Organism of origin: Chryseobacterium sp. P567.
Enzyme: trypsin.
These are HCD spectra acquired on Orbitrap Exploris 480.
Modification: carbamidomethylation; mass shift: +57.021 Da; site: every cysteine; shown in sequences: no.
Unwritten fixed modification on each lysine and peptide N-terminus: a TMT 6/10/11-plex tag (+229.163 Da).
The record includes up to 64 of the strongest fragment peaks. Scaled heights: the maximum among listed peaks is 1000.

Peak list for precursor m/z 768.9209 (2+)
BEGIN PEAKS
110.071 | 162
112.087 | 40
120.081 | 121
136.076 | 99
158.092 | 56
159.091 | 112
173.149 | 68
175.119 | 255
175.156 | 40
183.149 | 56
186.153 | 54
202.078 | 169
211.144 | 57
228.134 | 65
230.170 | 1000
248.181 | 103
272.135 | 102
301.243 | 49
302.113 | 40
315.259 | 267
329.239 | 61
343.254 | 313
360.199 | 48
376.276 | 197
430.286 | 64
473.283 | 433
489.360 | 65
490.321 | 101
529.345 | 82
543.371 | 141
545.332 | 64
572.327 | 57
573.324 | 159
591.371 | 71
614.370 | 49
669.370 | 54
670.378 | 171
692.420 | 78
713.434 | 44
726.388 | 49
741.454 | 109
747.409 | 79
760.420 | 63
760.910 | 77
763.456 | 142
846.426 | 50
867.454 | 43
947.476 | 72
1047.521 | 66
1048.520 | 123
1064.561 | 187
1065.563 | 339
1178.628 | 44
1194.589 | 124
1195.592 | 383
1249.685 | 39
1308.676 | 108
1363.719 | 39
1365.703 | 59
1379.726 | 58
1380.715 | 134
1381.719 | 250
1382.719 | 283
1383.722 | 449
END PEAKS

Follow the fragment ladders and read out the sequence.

With m/z 768.9209 and charge 2+, the precursor has a neutral mass of 1535.827 Da.

For the y series, read from the C-terminus and start from water plus a proton (19.018):
y1 175.119: +156.101 = R
y3 360.199: +185.080 = maybe A + N, or G + Q; order not shown
y4 473.283: +113.084 = L/I
y(n) 1047.521: +574.238 = a stretch of undetermined residues
y(n) 1194.589: +147.068 = F
Step from the last y ion to MH+: 342.25 = L/I with the terminal +229.16

b ladder from the N-terminus, baseline proton = 1.007:
b1 343.254: +342.247 = L/I with the terminal +229.16
b2 490.321: +147.067 = F
b3 591.371: +101.050 = T
b4 692.420: +101.049 = T
b5 763.456: +71.036 = A
b7 1064.561: +301.105 = maybe D + W; order not shown

Result: LFTTA{301.105}L{185.080}R, incomplete where a mass is shown. L is written for L/I.

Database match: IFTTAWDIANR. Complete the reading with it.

301.105 = WD (calculated 301.106)
185.080 = AN (calculated 185.080)
Calculated mass 1535.830 Da; observed 1535.827 Da.

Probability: 0.99
Fragment ions: imm(R-NH3) 112.09, imm(F) 120.08, y1-NH3 158.09, imm(W) 159.09, y1 175.12, whole tag 230.17, y2-NH3 272.14, a1 315.26, b1 343.25, y3 360.20, y4 473.28, b2 490.32, b3 591.37, b4 692.42, b5 763.46, y9 1047.52, b7 1064.56, y10 1194.59